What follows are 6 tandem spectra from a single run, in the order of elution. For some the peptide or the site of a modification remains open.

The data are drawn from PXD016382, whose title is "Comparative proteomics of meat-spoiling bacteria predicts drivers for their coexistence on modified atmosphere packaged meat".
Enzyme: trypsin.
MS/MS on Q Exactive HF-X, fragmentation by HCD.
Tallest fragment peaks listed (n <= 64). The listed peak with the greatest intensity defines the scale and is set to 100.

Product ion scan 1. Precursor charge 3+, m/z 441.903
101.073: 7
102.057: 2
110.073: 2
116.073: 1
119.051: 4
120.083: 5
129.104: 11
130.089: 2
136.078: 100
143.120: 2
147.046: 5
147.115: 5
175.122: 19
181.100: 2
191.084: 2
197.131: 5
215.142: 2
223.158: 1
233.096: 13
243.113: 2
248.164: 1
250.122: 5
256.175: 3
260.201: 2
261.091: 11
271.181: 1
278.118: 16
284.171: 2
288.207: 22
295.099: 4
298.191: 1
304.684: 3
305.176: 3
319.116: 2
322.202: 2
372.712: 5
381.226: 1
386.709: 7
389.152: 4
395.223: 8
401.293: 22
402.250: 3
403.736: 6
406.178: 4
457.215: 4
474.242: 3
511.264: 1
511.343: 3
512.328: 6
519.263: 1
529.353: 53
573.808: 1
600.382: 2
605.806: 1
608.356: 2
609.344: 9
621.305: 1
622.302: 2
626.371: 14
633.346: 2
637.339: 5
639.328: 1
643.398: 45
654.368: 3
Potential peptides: {"MTFNTEAQLLR": "95%"}
PTMs: none
Formula: C57H94N16O18S
Theoretical neutral mass: 1322.6653 Da
Bond coverage: 5 of 10
Peak labels: y4 (529.35); y3 (401.29); y2 (288.21); y1 (175.12); b2 (233.10); Q immonium (101.07); y4-NH3 (512.33); F immonium (120.08); y4-H2O (511.34); E immonium (102.06); y2-NH3 (271.18)

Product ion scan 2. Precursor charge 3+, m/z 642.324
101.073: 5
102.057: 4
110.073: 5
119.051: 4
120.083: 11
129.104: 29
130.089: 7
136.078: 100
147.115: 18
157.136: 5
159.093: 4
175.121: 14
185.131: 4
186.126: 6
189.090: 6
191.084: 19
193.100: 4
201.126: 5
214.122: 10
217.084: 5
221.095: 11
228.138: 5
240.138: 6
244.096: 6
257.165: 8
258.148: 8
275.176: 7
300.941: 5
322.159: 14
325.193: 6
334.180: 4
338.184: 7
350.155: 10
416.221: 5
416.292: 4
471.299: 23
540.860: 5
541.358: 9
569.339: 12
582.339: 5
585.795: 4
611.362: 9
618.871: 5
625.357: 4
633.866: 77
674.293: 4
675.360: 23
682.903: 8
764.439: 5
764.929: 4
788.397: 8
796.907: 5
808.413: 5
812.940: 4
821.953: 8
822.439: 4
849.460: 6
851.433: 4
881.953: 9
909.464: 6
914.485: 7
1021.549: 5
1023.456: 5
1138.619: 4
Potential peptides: unassigned

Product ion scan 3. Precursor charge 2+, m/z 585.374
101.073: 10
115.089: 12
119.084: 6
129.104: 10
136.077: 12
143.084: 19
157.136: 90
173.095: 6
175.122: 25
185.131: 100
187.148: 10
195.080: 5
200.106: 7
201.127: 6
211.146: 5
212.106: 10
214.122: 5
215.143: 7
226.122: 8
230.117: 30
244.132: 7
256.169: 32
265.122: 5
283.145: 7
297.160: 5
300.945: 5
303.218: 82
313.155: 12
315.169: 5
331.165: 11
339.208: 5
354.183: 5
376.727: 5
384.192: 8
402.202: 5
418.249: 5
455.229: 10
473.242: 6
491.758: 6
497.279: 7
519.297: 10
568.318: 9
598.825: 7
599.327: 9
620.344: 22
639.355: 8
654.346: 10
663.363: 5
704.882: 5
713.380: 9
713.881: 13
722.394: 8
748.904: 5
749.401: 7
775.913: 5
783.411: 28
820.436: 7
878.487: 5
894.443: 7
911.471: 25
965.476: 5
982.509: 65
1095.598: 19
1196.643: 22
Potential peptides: unknown

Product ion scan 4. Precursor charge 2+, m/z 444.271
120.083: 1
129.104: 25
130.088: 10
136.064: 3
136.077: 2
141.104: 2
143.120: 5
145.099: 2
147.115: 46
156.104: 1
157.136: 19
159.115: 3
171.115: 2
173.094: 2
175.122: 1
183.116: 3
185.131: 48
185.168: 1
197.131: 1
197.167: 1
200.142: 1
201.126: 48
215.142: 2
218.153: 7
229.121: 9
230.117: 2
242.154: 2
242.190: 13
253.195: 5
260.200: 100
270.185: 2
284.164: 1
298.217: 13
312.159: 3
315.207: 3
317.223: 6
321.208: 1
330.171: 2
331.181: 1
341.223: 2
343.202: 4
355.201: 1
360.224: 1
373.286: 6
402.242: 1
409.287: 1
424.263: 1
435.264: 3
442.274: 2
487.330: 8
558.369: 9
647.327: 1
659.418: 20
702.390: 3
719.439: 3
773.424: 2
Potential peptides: {"DLTAGIVAK": "85%"}
PTMs: none
Formula: C39H70N10O13
Theoretical neutral mass: 886.5124 Da
Bond coverage: 6 of 8
Peak labels: a2 (201.13); y1 (147.12); y1-H2O (129.10); y7 (659.42); y1-NH3 (130.09); b2 (229.12); y6 (558.37); y5 (487.33); y2 (218.15); y3 (317.22); internal LTAG (343.20); parent-H2O^2 (435.26); b3-H2O (312.16); internal AGI (242.15); internal TAG (230.12); internal AGIV (341.22); internal GIV (270.19); b3 (330.17); y7-H2O^2 (321.21); y2-H2O (200.14)

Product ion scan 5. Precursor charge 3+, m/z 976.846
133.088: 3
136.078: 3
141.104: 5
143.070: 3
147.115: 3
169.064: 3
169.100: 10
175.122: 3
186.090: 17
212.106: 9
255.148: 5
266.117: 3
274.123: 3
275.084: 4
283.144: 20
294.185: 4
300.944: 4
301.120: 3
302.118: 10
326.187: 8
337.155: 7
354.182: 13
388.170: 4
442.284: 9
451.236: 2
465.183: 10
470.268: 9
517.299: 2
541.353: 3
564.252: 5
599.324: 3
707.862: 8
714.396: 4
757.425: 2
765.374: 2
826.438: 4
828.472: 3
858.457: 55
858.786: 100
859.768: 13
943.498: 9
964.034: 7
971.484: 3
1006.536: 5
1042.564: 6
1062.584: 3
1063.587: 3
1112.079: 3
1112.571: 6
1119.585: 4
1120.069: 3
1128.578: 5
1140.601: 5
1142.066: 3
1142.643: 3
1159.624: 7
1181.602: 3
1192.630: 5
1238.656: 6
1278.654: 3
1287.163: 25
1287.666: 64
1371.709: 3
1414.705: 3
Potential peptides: not identified

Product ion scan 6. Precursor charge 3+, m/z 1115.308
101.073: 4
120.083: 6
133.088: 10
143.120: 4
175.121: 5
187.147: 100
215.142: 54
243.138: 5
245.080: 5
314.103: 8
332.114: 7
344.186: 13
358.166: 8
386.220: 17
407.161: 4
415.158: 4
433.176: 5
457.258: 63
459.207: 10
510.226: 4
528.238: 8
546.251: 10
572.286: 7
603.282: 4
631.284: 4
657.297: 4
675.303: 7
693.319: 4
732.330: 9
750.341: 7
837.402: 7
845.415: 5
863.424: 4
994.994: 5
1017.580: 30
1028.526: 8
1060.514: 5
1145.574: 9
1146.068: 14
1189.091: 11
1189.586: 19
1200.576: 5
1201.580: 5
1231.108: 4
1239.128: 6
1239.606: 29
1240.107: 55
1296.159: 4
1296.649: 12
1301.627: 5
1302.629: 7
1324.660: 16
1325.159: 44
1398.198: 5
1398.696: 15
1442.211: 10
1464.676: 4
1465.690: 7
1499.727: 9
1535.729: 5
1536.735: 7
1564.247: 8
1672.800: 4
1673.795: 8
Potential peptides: none found